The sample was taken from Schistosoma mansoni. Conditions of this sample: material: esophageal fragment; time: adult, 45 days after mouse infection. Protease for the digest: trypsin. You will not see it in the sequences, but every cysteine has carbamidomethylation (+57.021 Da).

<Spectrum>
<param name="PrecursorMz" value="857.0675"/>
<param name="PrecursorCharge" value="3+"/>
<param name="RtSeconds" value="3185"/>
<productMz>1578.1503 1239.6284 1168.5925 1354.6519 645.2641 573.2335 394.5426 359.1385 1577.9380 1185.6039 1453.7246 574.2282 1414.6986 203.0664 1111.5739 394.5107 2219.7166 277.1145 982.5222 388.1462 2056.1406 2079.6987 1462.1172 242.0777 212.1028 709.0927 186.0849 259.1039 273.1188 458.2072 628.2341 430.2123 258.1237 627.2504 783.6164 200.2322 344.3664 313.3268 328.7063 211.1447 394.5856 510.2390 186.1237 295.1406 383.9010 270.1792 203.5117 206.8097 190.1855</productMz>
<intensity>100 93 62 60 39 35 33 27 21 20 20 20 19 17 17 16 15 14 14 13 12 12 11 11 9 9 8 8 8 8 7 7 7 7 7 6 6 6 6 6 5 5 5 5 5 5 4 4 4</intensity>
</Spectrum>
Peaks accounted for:
203.0664: b2
211.1447: internal IP
212.1028: internal PGG
242.0777: b3-18
258.1237: internal WA
273.1188: internal SGQ
359.1385: internal PGGM[+15.9949]
388.1462: b4
458.2072: internal PGGM[+15.9949]V
573.2335: internal PGGM[+15.9949]VD
574.2282: b5
627.2504: b6-18
628.2341: b6-17
645.2641: b6
982.5222: y8
1111.5739: y9
1168.5925: y10
1239.6284: y11
1354.6519: y12
1453.7246: y13
Assignment: DSGQWAIPGGM[+15.9949]VDAGENYTSTLKR (highly likely, 90%)
Modifications: oxidation on M11 | Precursor mass error: -4.2 ppm | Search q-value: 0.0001